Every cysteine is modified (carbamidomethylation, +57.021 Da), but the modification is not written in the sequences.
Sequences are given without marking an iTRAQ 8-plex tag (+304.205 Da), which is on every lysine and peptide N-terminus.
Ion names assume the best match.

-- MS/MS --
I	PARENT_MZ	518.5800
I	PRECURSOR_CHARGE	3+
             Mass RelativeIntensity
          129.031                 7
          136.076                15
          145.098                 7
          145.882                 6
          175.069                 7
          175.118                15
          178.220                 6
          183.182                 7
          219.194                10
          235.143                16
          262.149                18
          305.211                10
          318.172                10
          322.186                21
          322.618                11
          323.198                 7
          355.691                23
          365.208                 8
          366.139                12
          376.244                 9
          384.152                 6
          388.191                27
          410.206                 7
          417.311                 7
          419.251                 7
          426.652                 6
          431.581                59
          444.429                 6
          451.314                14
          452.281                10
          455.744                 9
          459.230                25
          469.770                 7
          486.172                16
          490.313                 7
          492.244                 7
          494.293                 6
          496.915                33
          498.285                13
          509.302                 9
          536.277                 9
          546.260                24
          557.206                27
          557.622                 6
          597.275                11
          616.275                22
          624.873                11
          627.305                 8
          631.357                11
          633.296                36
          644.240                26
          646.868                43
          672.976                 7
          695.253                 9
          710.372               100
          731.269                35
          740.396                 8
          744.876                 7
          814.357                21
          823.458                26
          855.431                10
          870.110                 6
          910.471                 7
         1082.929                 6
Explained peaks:
- 175.118: y1 +R
- 262.149: y2 +S
- 486.172: y4 +GS[Phospho]
- 557.206: y5 +A
- 644.240: y6 +S
- 322.618: y6^2+
- 731.269: y7 +S
- 366.139: y7^2+
- 452.281: b1 +F
- 509.302: b2 +G
- 710.372: b5 +SGG
- 823.458: b6 +L
- 910.471: b7 +S
- 388.191: y4-H3PO4
- 459.230: y5-H3PO4
- 546.260: y6-H3PO4
- 633.296: y7-H3PO4
- 175.069: int. SS
- 305.211: tag ion
Peptide candidates:
1. FGSGGLSSAGS[Phospho]SR	80%
2. FGSGGLSSAGSS[Phospho]R	20%

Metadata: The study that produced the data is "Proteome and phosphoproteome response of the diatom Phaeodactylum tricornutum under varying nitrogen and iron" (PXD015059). The sample comes from Phaeodactylum tricornutum. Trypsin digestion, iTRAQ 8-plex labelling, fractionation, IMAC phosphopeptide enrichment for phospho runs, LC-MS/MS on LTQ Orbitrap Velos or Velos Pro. Sample conditions: material: cells; fraction: fraction 2. Note that the instrument was LTQ Orbitrap Velos.